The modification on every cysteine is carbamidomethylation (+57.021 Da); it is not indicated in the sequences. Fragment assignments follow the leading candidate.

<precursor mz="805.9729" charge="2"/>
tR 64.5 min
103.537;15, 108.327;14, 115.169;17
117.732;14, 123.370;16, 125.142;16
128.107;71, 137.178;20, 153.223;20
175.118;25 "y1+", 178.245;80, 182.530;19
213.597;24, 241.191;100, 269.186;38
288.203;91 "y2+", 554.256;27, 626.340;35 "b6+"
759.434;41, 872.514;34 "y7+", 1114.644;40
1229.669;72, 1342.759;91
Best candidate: TPALGWINKDVKIR 90%
Mods: none | Formula: C74H123N21O19 | Precursor error: +0.5 ppm | Backbone bonds with an ion: 4 of 13 | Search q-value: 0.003 | Protein: indole-3-glycerol-phosphate synthase (PIOMA14_I_0192, A0A0S3UGS7) | Position in protein: 65-78 | Protein's organism: Prevotella intermedia

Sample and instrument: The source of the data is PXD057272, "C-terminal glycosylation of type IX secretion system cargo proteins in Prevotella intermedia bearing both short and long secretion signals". Derived from Prevotella intermedia ATCC 25611 = DSM 20706. Anaerobic culture 24 h; membrane, vesicle and culture fluid fractions; partial TFMS deglycosylation; SDS-PAGE into 12 gel segments, in-gel trypsin digestion; nanoLC-MS/MS on Orbitrap Fusion Lumos with FAIMS (-25/-45 V), HCD and targeted CID. Conditions of this sample: strain: ATCC 25611; medium: brain-heart infusion and tryptic soy broth with hemin, vitamin K and cysteine; time: 24 h growth. Digestion protease: trypsin. Spectra from Orbitrap Fusion Lumos.